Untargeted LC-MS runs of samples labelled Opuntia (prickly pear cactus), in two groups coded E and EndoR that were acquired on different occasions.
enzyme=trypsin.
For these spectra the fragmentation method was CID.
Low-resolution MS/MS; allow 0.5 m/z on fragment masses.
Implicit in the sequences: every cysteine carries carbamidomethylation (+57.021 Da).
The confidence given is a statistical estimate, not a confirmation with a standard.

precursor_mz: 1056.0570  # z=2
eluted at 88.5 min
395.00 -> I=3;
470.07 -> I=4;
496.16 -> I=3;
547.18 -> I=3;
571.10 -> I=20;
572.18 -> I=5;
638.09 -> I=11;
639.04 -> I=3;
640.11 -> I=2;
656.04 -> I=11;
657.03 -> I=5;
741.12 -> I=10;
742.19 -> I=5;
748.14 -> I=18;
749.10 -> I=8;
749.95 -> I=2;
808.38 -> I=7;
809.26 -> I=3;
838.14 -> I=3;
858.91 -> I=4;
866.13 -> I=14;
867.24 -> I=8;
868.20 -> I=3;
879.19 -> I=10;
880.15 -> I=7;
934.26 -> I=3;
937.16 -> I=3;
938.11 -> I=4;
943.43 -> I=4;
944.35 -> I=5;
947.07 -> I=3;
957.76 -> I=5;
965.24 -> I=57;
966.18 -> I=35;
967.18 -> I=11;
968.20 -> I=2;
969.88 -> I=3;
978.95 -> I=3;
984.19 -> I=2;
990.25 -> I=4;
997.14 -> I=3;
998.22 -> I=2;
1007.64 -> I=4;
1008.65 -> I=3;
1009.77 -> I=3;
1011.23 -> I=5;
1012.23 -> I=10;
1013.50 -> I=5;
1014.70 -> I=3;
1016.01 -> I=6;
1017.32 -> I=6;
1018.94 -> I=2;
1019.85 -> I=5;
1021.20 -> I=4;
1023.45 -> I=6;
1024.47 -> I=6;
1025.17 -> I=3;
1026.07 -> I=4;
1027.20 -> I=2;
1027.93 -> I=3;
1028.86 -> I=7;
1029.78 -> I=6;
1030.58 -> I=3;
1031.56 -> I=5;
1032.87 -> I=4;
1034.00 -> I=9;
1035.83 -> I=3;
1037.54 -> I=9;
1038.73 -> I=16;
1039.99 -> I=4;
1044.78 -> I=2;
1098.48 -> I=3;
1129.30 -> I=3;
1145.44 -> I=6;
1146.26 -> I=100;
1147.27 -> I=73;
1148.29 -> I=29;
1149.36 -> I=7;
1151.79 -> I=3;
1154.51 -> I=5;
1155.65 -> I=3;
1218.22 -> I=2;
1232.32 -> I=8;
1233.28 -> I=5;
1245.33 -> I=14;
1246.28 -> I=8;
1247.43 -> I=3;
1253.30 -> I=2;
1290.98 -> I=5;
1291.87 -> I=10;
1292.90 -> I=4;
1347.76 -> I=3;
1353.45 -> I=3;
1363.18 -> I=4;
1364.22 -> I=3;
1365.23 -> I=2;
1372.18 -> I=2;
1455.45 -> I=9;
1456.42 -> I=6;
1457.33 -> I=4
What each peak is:
y6: 748.14
y7: 879.19
y10: 1146.26
y11: 1245.33
y13: 1455.45
b4: 395.00
b6: 656.04
b8: 866.13
b9: 965.24
b12: 1232.32
y10-NH3: 1129.30
b6-H2O: 638.09
a8: 838.14
b6+i: 657.03
y6+i: 749.10
b8+i: 867.24
y7+i: 880.15
b9+i: 966.18
y10+i: 1147.27
b12+i: 1233.28
y11+i: 1246.28
y13+i: 1456.42
Candidates, best first:
1. [-17.0265]-QIGITCPIVPGIMPINNYK (strong, 85%)
Modifications: cyclisation to pyroglutamate on the N-terminus | Formula: C96H155N23O26S2 | Calculated monoisotopic mass: 2110.0955 Da | Precursor mass error: +1.9 ppm | Explained intensity: 52% | Cleavages seen: 6 of 18 | Stretches of unproven order: Q1-I4, T5-C6, P7-I8, P10-I12, P14-K19